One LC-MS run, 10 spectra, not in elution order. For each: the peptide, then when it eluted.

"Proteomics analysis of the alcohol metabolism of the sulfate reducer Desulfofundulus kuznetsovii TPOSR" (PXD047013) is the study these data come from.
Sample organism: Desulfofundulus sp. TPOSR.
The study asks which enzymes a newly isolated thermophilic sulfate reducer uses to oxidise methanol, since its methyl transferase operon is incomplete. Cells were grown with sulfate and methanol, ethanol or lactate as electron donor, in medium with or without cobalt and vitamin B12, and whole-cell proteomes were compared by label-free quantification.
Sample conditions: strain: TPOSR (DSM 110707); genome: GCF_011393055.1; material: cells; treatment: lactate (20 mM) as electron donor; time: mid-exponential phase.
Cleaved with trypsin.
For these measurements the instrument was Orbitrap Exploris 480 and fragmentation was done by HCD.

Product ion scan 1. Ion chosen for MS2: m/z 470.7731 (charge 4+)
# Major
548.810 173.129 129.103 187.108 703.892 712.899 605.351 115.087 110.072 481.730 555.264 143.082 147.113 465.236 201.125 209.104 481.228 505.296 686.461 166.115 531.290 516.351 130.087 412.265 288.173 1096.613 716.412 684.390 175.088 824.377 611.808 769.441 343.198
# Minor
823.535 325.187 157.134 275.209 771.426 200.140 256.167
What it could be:
1) AALSLGGTLSGEHGIGIAKK: very high, 99%
Ion assignments: y11++ = 548.81, internal-LS-CO = 173.13, y1-H2O = 129.10, y15-H2O++ = 703.89, y15++ = 712.90, y12++ = 605.35, a2 = 115.09, immonium H = 110.07, b2 = 143.08, y1 = 147.11, internal-LS = 201.13, y10++ = 505.30, y7 = 686.46, y5 = 516.35, y1-NH3 = 130.09, y8++ = 412.27, y11 = 1096.61, y14++ = 684.39, y16++ = 769.44, b4 = 343.20, b4-H2O = 325.19, y2 = 275.21, internal-AK = 200.14, b3 = 256.17
tR = 23.7 min

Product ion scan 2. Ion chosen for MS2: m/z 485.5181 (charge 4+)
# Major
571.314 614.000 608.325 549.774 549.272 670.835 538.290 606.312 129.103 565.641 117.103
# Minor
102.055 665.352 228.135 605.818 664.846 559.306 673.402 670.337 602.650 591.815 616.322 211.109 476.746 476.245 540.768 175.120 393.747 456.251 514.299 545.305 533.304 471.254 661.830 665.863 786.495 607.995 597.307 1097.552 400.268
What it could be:
1) VQVRQPNGERLETTVGR: very high, 99%
Ion assignments: y15+++ = 571.31, y16+++ = 614.00, y14+++ = 538.29, immonium E = 102.06, y12++ M+1 = 665.35, b2 = 228.14, y12++ = 664.85, y10++ = 559.31, y11++ = 616.32, b2-NH3 = 211.11, y1 = 175.12, y5 = 533.30
tR = 14.4 min

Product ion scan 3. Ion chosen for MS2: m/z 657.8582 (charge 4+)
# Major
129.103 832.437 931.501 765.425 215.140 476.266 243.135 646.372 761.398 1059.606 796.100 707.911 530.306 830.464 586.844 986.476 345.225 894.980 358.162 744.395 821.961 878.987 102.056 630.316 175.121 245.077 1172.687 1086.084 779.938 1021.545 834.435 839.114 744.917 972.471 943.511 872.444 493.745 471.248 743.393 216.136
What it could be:
1) IESKEGVENLDEIIKVADGIMVAR: very high, 99%
Ion assignments: y8 = 832.44, y9 = 931.50, y14++ = 765.43, a2 = 215.14, y4 = 476.27, b2 = 243.14, y6 = 646.37, y7 = 761.40, y10 = 1059.61, y22+++ = 796.10, y13++ = 707.91, y10++ = 530.31, y11++ = 586.84, b9 = 986.48, y3 = 345.23, internal-LDE = 358.16, y15++ = 821.96, y16++ = 878.99, immonium E = 102.06, y1 = 175.12, internal-DE = 245.08, y11 = 1172.69, y20++ = 1086.08, y19++ = 1021.55, y23+++ = 839.11, y17++ = 943.51, b8 = 872.44, b9++ = 493.75, internal-LDEI = 471.25, b7 = 743.39, internal-SK = 216.14
tR = 46.8 min

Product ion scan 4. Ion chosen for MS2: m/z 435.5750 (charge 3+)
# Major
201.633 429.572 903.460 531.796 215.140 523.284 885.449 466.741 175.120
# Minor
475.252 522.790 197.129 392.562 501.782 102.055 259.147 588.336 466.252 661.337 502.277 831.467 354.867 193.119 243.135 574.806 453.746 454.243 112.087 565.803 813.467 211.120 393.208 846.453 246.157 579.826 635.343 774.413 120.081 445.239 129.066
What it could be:
1) EIIFREDARR: very high, 99%
Ion assignments: y3++ = 201.63, prec-H2O+++ = 429.57, b7 = 903.46, y8++ = 531.80, a2 = 215.14, y8-NH3++ = 523.28, b7-H2O = 885.45, y7-NH3++ = 466.74, y1 = 175.12, y7++ = 475.25, y8-H2O++ = 522.79, y9+++ = 392.56, a1 = 102.06, y4++ = 259.15, y9++ = 588.34, y7-H2O++ = 466.25, y8+++ = 354.87, y3-NH3++ = 193.12, b2 = 243.14, immonium R-NH3 = 112.09, b9++ = 565.80, y6-NH3++ = 393.21, y9-NH3++ = 579.83, immonium F = 120.08
tR = 14.7 min

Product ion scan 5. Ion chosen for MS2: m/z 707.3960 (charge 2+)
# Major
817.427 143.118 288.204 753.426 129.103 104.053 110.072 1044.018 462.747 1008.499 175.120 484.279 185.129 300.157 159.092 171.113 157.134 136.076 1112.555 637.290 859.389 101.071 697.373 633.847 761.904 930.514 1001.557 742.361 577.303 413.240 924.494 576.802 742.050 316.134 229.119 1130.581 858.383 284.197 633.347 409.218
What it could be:
1) AIVEALPAVEM[+15.9949]VR: very high, 99%
Ion assignments: y7 = 817.43, y7-CH4SO = 753.43, immonium M = 104.05, y1 = 175.12, b5 = 484.28, b2 = 185.13, internal-VEA = 300.16, a2 = 157.13, y8 = 930.51, y9 = 1001.56, b4 = 413.24, y10 = 1130.58, b3 = 284.20, y7++ = 409.22
tR = 28.6 min

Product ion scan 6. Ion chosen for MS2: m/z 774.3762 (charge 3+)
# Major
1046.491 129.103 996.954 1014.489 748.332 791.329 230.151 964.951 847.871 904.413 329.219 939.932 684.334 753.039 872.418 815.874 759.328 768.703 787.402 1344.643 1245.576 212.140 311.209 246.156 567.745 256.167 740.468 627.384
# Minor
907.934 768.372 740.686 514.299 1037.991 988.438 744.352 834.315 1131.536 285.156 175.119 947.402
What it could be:
1) TKVNALIGTSSDRDDPEM[+15.9949]EAR: very high, 99%
Ion assignments: y19++ = 1046.49, y18++ = 996.95, y19-CH4SO++ = 1014.49, y6 = 748.33, y14++ = 791.33, b2 = 230.15, b18-H2O++ = 964.95, y15++ = 847.87, y16++ = 904.41, b3 = 329.22, y17++ = 939.93, y6-CH4SO = 684.33, prec-CH4SO+++ = 753.04, y16-CH4SO++ = 872.42, y15-CH4SO++ = 815.87, y14-CH4SO++ = 759.33, prec-NH3+++ = 768.70, b15++ = 787.40, b2-H2O = 212.14, b3-H2O = 311.21, y2 = 246.16, y9++ = 567.75, b7 = 740.47, b6 = 627.38, y17-CH4SO++ = 907.93, prec-H2O+++ = 768.37, b5 = 514.30, y18-NH3++ = 988.44, internal-VNA = 285.16, y1 = 175.12
tR = 15.8 min

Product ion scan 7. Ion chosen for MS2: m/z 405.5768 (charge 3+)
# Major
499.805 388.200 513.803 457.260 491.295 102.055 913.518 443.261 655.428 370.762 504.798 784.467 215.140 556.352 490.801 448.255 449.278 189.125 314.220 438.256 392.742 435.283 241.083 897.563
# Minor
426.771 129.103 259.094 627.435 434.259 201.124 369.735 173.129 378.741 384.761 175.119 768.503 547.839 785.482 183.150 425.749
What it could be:
1) LRGKTVEELLG: very high, 99%
Ion assignments: b9++ = 513.80, b8++ = 457.26, immonium E = 102.06, b8 = 913.52, b6 = 655.43, b9-H2O++ = 504.80, b7 = 784.47, b5 = 556.35, b8-H2O++ = 448.26, y2 = 189.13, b7++ = 392.74, a6 = 627.44
tR = 23.4 min

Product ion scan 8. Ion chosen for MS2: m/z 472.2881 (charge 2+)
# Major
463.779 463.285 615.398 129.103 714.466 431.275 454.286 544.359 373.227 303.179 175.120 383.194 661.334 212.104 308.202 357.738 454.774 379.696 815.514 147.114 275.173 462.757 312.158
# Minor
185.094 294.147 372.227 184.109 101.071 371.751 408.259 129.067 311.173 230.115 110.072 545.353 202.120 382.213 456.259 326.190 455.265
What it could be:
1) QTVALKGAR: very high, 99%
Ion assignments: prec-NH3++ = 463.78, prec-H2O++ = 463.29, y6 = 615.40, y7 = 714.47, y4 = 431.28, y5 = 544.36, y3 = 303.18, y1 = 175.12, b4-NH3 = 383.19, b2-H2O = 212.10, y6++ = 308.20, y7++ = 357.74, y8 = 815.51, b3-NH3 = 312.16, a1 = 101.07, y8++ = 408.26, internal-GA = 129.07, b3-H2O = 311.17, b2 = 230.12, a2 = 202.12, b4-H2O = 382.21
tR = 8.6 min

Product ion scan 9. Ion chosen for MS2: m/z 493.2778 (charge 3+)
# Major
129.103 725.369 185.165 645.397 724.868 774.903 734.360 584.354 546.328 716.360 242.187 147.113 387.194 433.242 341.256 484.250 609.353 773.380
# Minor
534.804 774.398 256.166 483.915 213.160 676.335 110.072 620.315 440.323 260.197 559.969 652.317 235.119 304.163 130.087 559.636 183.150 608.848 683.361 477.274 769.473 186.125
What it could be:
1) HPTIGNNVVISAGAK: very high, 99%
Ion assignments: y1-H2O = 129.10, y7 = 645.40, b7 = 734.36, y6 = 546.33, y1 = 147.11, y5 = 433.24, immonium H = 110.07, b6 = 620.32, b2 = 235.12, y1-NH3 = 130.09
tR = 17.0 min

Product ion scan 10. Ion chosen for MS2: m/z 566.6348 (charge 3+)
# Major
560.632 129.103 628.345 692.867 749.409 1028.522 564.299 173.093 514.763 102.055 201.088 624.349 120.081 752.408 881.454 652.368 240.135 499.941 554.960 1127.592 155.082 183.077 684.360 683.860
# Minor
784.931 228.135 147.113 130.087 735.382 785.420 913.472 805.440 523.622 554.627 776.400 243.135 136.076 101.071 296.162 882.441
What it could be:
1) EALEKVFEQYRGTK: very high, 99%
Ion assignments: prec-H2O+++ = 560.63, y1-H2O = 129.10, y10++ = 628.35, y11++ = 692.87, y12++ = 749.41, y8 = 1028.52, y9++ = 564.30, a2 = 173.09, y8++ = 514.76, a1 = 102.06, b2 = 201.09, y5 = 624.35, immonium F = 120.08, y6 = 752.41, y7 = 881.45, b6-H2O = 652.37, y12+++ = 499.94, y9 = 1127.59, b2-H2O = 183.08, y11-NH3++ = 684.36, y11-H2O++ = 683.86, y13++ = 784.93, y1 = 147.11, y1-NH3 = 130.09, y6-NH3 = 735.38, y13+++ = 523.62, b13++ = 776.40, internal-LE = 243.14, immonium Y = 136.08, immonium Q = 101.07, b3-H2O = 296.16
tR = 25.2 min